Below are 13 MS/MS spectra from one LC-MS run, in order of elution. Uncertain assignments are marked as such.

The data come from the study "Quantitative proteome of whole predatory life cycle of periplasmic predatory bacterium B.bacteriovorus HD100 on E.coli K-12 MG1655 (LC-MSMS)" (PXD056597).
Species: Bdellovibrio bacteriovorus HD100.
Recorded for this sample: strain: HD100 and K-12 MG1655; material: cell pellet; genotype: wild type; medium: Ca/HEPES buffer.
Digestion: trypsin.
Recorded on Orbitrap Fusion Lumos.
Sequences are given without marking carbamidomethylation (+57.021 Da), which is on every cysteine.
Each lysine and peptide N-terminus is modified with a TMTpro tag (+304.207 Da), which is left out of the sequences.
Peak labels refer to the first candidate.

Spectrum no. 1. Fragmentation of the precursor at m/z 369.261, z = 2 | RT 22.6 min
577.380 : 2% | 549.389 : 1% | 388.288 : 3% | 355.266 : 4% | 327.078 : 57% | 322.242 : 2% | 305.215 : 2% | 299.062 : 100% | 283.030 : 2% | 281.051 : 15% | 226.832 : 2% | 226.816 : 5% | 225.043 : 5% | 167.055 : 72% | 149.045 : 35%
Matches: not identified

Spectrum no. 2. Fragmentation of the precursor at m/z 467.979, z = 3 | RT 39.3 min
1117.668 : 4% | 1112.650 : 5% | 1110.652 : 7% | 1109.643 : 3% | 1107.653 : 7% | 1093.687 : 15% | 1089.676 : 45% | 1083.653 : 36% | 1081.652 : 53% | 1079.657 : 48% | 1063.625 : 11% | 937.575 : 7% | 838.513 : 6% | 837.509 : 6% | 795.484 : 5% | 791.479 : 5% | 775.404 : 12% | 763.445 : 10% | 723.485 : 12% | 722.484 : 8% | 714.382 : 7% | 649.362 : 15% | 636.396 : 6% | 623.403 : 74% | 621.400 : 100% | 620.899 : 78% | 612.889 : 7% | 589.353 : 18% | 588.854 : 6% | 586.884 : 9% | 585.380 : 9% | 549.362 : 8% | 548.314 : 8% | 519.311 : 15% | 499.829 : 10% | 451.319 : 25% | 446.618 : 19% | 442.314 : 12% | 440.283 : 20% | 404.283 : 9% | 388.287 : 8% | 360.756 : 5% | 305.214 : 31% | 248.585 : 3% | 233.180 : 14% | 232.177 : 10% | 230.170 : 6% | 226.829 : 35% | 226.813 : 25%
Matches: unassigned

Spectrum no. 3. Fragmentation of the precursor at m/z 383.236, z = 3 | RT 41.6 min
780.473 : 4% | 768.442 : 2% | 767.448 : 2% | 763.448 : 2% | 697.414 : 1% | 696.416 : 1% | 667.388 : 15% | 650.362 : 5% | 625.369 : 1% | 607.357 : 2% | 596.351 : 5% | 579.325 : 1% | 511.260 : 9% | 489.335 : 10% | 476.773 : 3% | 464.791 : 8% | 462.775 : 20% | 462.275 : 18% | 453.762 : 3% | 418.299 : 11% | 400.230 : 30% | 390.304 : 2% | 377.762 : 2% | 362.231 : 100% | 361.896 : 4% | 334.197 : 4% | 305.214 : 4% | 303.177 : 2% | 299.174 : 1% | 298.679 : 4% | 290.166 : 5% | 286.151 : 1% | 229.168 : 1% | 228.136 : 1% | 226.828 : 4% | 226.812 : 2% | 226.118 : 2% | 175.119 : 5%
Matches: unidentified

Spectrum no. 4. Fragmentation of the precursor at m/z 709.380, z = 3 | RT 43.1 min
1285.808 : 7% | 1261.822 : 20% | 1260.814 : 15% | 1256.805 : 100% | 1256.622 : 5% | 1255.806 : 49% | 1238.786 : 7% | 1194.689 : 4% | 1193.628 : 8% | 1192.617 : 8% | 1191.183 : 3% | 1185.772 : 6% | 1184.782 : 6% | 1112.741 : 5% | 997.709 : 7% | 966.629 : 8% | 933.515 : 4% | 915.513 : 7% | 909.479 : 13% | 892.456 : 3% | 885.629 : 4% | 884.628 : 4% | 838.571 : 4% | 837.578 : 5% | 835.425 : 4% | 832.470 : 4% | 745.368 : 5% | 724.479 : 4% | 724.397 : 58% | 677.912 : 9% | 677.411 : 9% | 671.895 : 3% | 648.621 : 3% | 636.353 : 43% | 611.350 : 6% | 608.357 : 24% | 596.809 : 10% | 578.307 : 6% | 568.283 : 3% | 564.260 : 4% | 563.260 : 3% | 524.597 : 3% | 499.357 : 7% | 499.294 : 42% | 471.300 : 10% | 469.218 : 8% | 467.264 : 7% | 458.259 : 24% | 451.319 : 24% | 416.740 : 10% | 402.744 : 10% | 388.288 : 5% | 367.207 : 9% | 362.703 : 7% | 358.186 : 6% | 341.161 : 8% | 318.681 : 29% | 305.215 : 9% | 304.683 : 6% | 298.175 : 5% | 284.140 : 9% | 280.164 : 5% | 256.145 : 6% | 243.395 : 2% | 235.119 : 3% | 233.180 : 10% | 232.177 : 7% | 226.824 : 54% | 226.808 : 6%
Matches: unidentified

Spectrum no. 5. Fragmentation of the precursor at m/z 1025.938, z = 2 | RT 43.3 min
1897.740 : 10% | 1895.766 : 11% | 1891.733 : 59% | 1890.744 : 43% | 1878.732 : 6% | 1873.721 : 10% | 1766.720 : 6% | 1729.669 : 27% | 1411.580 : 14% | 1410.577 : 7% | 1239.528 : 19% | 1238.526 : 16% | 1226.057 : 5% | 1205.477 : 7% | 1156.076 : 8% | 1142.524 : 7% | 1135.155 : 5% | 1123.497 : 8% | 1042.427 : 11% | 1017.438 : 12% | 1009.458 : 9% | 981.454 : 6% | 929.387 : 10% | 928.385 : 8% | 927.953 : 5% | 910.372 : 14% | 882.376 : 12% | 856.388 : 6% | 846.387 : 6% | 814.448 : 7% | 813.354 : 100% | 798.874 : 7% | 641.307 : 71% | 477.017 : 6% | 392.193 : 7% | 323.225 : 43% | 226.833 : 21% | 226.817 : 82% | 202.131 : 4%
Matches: unknown

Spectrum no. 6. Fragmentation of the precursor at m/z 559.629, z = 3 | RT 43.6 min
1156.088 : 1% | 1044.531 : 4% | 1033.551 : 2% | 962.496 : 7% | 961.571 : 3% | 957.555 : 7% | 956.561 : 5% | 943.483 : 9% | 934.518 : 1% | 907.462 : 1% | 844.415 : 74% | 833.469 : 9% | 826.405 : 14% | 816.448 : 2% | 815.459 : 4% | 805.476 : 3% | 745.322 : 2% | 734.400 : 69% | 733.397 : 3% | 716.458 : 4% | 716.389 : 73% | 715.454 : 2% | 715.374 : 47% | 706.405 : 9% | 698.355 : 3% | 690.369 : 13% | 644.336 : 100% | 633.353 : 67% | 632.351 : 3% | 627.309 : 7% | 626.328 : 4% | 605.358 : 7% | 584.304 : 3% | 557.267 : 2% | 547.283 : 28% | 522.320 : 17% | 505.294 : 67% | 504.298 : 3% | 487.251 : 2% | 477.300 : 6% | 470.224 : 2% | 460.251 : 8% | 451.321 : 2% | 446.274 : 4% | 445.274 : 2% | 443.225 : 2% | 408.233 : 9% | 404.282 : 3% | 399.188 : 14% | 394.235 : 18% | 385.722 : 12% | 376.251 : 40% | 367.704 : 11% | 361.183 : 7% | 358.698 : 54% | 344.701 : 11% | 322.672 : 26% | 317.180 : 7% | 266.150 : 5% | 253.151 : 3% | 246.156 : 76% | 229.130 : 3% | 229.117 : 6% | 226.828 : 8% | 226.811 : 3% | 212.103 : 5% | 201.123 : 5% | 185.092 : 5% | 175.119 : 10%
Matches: no reliable match

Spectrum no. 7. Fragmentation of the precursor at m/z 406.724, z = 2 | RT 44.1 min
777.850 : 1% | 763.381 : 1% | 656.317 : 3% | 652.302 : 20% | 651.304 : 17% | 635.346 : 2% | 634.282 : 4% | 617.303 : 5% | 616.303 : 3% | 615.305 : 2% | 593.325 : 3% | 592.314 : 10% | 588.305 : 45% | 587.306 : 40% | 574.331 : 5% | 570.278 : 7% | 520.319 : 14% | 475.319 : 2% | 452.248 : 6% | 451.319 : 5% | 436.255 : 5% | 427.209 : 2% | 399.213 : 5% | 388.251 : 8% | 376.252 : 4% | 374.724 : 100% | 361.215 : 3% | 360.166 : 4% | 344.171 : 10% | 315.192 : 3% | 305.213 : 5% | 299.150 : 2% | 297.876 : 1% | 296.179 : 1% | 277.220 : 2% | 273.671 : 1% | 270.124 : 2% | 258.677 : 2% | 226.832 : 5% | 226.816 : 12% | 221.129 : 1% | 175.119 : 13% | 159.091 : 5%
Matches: unidentified

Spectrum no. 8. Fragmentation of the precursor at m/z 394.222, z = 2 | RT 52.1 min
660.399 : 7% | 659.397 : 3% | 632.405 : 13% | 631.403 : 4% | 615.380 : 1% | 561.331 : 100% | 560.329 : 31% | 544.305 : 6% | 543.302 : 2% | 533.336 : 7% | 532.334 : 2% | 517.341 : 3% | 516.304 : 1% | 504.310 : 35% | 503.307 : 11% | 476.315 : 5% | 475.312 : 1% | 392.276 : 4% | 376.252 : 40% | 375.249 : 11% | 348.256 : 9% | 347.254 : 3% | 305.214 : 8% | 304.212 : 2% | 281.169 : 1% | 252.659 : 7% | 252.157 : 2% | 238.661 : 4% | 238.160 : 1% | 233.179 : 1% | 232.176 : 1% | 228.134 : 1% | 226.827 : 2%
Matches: none found

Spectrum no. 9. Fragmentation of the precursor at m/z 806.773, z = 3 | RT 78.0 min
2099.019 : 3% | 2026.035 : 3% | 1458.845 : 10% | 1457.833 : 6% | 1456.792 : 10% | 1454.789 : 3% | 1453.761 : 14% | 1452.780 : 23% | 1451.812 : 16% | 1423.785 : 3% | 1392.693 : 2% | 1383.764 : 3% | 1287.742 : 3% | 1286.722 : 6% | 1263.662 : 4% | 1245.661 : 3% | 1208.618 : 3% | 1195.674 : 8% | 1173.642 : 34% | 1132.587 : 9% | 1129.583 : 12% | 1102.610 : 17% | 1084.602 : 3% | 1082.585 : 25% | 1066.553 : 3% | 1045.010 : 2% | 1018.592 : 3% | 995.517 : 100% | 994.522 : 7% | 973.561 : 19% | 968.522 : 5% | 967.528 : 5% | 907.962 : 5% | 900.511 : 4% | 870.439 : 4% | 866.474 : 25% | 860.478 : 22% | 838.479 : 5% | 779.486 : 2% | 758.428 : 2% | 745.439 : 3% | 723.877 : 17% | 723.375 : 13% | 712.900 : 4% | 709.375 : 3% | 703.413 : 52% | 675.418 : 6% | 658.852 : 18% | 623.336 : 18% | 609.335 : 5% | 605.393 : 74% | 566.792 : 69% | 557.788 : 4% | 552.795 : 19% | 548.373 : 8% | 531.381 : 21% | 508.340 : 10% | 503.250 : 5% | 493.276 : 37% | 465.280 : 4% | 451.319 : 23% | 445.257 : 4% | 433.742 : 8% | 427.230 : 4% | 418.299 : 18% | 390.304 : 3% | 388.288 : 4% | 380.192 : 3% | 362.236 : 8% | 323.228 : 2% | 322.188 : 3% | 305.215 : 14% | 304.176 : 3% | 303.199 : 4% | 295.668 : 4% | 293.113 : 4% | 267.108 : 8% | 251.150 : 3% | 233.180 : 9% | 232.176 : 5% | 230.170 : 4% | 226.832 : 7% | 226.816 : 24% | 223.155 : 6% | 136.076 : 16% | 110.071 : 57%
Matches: no peptide assigned

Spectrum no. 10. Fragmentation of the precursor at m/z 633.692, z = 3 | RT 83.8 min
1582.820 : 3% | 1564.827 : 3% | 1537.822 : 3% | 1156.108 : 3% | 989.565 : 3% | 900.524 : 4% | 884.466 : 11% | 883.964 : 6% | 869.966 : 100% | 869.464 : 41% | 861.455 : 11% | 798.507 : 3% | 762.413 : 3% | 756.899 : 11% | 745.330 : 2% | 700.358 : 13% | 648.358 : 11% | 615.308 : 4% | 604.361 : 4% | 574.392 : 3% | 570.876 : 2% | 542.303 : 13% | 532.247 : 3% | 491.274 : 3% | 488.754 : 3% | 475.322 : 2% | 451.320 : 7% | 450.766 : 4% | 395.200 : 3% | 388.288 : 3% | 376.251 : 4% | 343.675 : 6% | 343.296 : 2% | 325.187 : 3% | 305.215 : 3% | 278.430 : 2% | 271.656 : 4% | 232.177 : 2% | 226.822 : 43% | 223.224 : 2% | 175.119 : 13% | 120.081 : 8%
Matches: none found

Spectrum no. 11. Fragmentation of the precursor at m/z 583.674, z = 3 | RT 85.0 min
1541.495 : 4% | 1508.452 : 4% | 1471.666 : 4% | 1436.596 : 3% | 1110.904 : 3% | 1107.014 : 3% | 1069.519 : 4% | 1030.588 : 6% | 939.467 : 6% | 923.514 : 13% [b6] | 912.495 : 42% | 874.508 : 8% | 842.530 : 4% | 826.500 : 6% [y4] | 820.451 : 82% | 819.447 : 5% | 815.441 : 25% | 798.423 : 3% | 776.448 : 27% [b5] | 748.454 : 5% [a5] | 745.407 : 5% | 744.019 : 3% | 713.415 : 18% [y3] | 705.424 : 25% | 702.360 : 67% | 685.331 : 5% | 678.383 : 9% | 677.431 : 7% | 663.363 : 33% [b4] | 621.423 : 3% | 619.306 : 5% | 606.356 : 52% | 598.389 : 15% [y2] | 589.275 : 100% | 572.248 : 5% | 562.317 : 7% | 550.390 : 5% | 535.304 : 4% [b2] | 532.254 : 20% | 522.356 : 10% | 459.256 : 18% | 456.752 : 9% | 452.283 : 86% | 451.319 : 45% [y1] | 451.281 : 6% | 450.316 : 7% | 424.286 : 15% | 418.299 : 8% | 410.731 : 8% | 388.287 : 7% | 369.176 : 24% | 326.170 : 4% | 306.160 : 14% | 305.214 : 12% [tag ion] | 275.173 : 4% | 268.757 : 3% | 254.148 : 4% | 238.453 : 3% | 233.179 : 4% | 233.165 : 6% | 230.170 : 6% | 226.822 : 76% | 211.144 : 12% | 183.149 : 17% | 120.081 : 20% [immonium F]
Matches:
#1 TEAGLFIDFK (prob. 0.95)
Elemental formula: C70[13C]14H131N13[15N]4O22
Theoretical neutral mass: 1748.0006 Da
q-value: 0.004
Stretches of unproven order: T1-E2, A3-G4

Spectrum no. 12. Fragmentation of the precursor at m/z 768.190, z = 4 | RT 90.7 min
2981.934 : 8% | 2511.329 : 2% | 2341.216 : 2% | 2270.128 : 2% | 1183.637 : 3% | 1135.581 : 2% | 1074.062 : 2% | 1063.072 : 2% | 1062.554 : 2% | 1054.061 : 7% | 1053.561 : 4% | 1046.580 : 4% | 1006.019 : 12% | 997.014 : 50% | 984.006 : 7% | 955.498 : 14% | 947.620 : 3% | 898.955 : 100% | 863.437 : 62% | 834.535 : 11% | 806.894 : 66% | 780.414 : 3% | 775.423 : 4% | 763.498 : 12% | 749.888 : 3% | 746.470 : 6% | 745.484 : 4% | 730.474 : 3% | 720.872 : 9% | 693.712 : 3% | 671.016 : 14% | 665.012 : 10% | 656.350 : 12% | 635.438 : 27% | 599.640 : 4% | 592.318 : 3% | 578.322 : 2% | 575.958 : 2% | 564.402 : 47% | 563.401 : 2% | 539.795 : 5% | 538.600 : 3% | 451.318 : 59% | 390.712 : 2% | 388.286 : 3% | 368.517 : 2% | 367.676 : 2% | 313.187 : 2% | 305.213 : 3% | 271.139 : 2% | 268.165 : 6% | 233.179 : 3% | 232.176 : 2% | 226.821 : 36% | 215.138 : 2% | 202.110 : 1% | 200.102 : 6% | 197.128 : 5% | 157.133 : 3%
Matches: not identified

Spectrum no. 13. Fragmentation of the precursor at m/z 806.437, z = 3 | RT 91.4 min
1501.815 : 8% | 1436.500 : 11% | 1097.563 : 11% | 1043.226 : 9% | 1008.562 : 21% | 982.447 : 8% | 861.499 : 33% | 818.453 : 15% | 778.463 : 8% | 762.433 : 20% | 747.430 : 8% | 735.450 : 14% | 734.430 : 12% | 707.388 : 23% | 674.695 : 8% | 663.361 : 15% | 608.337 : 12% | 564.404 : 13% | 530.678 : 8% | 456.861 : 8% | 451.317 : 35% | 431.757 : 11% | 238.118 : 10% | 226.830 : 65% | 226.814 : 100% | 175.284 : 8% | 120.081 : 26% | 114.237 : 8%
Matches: none found